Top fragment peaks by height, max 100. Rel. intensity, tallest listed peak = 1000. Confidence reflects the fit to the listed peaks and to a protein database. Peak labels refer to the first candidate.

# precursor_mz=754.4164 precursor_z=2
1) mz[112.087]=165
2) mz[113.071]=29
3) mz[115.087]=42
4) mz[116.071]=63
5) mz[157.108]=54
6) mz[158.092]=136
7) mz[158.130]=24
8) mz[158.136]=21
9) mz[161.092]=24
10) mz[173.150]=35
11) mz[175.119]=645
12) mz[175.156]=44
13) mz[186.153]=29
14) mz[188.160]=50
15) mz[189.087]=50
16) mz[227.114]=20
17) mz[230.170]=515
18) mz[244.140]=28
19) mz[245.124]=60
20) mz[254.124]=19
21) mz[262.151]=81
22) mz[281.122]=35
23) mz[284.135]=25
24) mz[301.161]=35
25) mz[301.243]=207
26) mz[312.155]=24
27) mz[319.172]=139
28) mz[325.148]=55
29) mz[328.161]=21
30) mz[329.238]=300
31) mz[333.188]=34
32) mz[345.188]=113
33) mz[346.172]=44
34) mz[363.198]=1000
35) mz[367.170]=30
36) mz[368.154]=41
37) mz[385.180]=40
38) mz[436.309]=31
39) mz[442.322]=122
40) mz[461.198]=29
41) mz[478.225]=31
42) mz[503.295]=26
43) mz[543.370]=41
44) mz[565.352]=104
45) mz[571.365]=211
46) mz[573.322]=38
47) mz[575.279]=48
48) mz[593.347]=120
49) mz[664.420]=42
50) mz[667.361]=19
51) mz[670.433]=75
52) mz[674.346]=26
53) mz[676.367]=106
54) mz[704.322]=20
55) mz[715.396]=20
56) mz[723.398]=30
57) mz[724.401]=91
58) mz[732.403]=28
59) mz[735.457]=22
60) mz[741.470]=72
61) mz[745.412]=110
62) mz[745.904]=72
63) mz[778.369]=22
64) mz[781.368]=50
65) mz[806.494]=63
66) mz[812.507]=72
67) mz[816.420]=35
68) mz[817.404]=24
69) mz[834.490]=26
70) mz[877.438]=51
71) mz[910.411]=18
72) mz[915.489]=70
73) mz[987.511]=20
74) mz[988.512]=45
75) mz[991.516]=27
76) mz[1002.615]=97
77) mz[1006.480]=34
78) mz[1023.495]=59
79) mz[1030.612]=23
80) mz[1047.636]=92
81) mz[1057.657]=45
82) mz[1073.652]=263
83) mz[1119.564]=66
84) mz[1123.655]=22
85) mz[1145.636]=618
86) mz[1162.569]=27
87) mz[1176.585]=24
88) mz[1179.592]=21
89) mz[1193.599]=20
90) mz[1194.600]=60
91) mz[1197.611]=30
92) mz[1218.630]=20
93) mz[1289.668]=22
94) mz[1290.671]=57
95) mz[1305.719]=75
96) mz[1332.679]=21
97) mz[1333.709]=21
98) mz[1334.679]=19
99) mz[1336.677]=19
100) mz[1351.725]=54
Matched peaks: 112.087 -> R-NH3 immonium, 157.108 -> y1-H2O+, 158.092 -> y1-NH3+, 161.092 -> internal TS-CO, 175.119 -> y1+, 189.087 -> internal TS, 230.170 -> cleaved tag, 244.140 -> y2-H2O+, 245.124 -> y2-NH3+, 262.151 -> y2+, 301.243 -> a1+, 312.155 -> internal PVD, 329.238 -> b1+, 345.188 -> y3-H2O+, 346.172 -> y3-NH3+, 363.198 -> y3+, 442.322 -> b2+, 461.198 -> y4-NH3+, 478.225 -> y4+, 565.352 -> a3+, 593.347 -> b3+, 674.346 -> y6+, 745.412 -> prec-H2O++, 745.904 -> prec-NH3++, 806.494 -> a6+, 816.420 -> y8+, 834.490 -> b6+, 915.489 -> y9+, 1002.615 -> a8+, 1030.612 -> b8+, 1145.636 -> b9+, 1162.569 -> y11-NH3+, 1179.592 -> y11+, 1305.719 -> a11+, 1333.709 -> b11+
Candidate sequences:
- [TMT6plex]-VLEVAAPVDTSR plus a sodium ion in place of a proton (+21.982 Da), site not determined (prob. 90%)
Species: Cereibacter sphaeroides
Measured neutral mass: 1506.818 Da

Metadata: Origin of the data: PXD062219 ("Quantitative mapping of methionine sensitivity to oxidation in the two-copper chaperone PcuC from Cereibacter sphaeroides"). The biological material was derived from Cereibacter sphaeroides. Conditions of this sample: material: purified recombinant protein (PcuC). The enzyme used for digestion was trypsin. The data come from Q Exactive.